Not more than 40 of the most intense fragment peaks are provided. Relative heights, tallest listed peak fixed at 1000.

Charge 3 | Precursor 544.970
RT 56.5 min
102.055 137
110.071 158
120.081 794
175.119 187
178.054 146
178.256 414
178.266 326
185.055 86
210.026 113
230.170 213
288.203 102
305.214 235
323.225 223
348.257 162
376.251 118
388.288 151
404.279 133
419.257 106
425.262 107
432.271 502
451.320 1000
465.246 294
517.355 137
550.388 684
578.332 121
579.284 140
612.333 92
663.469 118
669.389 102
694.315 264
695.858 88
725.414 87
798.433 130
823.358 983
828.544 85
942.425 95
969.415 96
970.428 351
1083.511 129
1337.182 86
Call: (+304.21)-NC(+57.02)DEFLVK(+304.21)
Probability: 0.99
Elemental formula: C60[13C]14H119N13[15N]4O21S; Calculated monoisotopic mass: 1631.8838 Da; Backbone bonds with an ion: 7 of 7; Protein match: Cytoplasmic aconitate hydratase (Aco1, P28271); Protein positions: 49-56; Stretches of unproven order: none
Peaks accounted for: y1 451.32 | y2 550.39 | y3 663.47 | b1 419.26 | b2 579.28 | b3 694.32 | b4 823.36 | b5 970.43 | b6 1083.51 | a5 942.43 | immonium E 102.06 | immonium F 120.08 | cleaved tag 305.21

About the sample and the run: The sample was taken from Mus musculus. Sample details: material: heart. Digestion: trypsin. Spectra were acquired by HCD fragmentation; the instrument was Orbitrap Fusion Lumos.